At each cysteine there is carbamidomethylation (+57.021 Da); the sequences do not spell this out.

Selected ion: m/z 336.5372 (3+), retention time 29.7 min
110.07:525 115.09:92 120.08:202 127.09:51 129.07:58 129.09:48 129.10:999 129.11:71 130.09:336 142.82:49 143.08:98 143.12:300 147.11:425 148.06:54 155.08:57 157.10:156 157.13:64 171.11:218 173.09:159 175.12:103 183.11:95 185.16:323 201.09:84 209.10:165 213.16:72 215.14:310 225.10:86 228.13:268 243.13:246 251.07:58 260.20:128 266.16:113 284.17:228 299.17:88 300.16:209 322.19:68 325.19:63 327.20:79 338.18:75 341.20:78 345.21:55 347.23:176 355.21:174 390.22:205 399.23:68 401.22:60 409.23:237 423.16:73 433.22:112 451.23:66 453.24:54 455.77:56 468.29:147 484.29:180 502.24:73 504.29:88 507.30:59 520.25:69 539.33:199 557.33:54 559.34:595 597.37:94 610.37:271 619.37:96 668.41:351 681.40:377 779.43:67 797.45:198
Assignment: VAGVAAALAHK
Certainty: 0.99
Close rivals: none found
Calculated mass: 1006.5924 Da; Neutral mass: 1006.590 Da; Peptide ends: one end was not made by the enzyme; Order not shown by the fragments: V1-A2
What each peak is: 147.11 y1 +K, 284.17 y2 +H, 355.21 y3 +A, 468.29 y4 +L, 539.33 y5 +A, 610.37 y6 +A, 681.40 y7 +A, 341.20 y7^2, 171.11 b2 +VA, 228.13 b3 +G, 327.20 b4 +V, 129.10 y1-H2O, 130.09 y1-NH3, 338.18 y3-NH3, 143.12 a2, 299.17 int AGVA, 322.19 int LAH, 110.07 immonium H

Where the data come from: Species in the dataset: Homo sapiens and Mus musculus. The sample: strain: C57BL/6; material: cerebellum; genotype: Sacs knockout; extract: whole tissue lysate (8 M urea); method: Orbitrap Exploris 480. Proteins were proteolysed with trypsin. Fragmentation used: HCD.